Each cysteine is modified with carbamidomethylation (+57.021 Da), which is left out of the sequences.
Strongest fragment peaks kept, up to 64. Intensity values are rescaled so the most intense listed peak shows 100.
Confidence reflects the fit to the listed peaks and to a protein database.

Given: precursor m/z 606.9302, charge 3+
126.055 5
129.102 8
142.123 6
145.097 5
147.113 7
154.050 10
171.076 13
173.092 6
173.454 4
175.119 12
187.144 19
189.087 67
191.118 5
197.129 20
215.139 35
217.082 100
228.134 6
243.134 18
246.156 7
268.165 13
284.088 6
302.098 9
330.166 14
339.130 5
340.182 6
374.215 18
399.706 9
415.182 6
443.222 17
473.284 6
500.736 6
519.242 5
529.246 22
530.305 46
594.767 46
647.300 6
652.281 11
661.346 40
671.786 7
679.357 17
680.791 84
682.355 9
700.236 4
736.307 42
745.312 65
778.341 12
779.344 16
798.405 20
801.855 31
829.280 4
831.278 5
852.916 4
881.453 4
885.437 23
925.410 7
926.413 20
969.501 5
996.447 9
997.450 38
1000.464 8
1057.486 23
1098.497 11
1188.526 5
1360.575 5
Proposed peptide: SEIEGDMGDSHMGVQAR
P(correct): 0.99
Mods: none
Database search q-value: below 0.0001
Species: Sulfurospirillum multivorans
Stretches of unproven order: S1-E2
Peak assignments:
126.055 5 unknown
129.102 8 unknown
142.123 6 unknown
145.097 5 unknown
147.113 7 unknown
154.050 10 unknown
171.076 13 unknown
173.092 6 unknown
173.454 4 unknown
175.119 12 y1
187.144 19 unknown
189.087 67 a2
191.118 5 unknown
197.129 20 unknown
215.139 35 unknown
217.082 100 b2
228.134 6 internal VQ
243.134 18 internal EI
246.156 7 y2
268.165 13 unknown
284.088 6 internal EGD-H2O
302.098 9 internal EGD
330.166 14 b3
339.130 5 unknown
340.182 6 unknown
374.215 18 y3
399.706 9 y7 2+
415.182 6 internal IEGD
443.222 17 y8 2+
473.284 6 y4
500.736 6 y9 2+
519.242 5 unknown
529.246 22 y10 2+
530.305 46 y5
594.767 46 y11 2+
647.300 6 unknown
652.281 11 y12 2+
661.346 40 y6
671.786 7 y13-H2O 2+
679.357 17 unknown
680.791 84 y13 2+
682.355 9 unknown
700.236 4 unknown
736.307 42 y14-H2O 2+
745.312 65 y14 2+
778.341 12 unknown
779.344 16 unknown
798.405 20 y7
801.855 31 y15 2+
829.280 4 unknown
831.278 5 unknown
852.916 4 unknown
881.453 4 unknown
885.437 23 y8
925.410 7 unknown
926.413 20 unknown
969.501 5 unknown
996.447 9 unknown
997.450 38 unknown
1000.464 8 y9
1057.486 23 y10
1098.497 11 unknown
1188.526 5 y11
1360.575 5 y13
Another precursor seems to contribute: LTAFMQNEEK (2+), giving 147.11 = y1; 215.14 = b2; 519.24 = y4; 647.30 = y5; 778.34 = y6; 925.41 = y7; 996.45 = y8

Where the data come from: Species in the dataset: Sulfurospirillum multivorans and Sulfurospirillum cavolei NBRC 109482. Enzyme used for proteolysis: trypsin. How were the spectra acquired? On Orbitrap Fusion, using HCD.